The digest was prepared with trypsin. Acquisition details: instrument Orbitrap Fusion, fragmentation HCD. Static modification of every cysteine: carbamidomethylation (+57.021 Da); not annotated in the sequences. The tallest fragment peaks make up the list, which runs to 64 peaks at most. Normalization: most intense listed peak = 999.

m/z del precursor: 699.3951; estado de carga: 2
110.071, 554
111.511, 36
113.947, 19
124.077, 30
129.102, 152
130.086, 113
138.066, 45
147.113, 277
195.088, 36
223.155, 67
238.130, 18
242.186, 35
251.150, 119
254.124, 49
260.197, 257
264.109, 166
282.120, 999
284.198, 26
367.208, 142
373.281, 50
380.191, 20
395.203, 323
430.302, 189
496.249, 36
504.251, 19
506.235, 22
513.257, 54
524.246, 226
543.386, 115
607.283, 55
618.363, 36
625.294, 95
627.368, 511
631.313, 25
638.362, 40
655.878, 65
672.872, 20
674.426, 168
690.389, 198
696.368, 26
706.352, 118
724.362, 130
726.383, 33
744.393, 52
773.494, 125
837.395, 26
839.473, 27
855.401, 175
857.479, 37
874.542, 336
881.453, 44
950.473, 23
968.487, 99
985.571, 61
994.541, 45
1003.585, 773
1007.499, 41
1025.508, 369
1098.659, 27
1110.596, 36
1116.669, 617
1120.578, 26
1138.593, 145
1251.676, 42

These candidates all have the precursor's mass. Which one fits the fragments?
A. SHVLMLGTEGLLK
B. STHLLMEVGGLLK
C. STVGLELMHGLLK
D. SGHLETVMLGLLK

Select D (SGHLETVMLGLLK). Matched b and y ions stand at 10 for A, 10 for B, 10 for C and 23 for D.

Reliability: 0.99
Interpreted peaks: y1+ 147.113, y2+ 260.197, y3+ 373.281, y4+ 430.302, y5+ 543.386, y6+ 674.426, y7+ 773.494, y8+ 874.542, y9+ 1003.585, y10+ 1116.669, y11++ 627.368, y12++ 655.878, b3+ 282.120, b4+ 395.203, b5+ 524.246, b6+ 625.294, b7+ 724.362, b8+ 855.401, b9+ 968.487, b10+ 1025.508, b10++ 513.257, b11+ 1138.593, b12+ 1251.676, y1-H2O+ 129.102, y1-NH3+ 130.086, y2-H2O+ 242.186, y9-H2O+ 985.571, y10-H2O+ 1098.659, y11-H2O++ 618.363, b3-H2O+ 264.109, b5-H2O+ 506.235, b6-H2O+ 607.283, b7-H2O+ 706.352, b8-H2O+ 837.395, b9-H2O+ 950.473, b10-H2O+ 1007.499, b10-H2O++ 504.251, b11-H2O+ 1120.578, a3+ 254.124, a4+ 367.208, a5+ 496.249, a7+ 696.368, a11+ 1110.596, parent-H2O++ 690.389, internal GH 195.088, internal HL-CO 223.155, internal HL 251.150, internal LGL 284.198, internal HLE 380.191, H immonium 110.071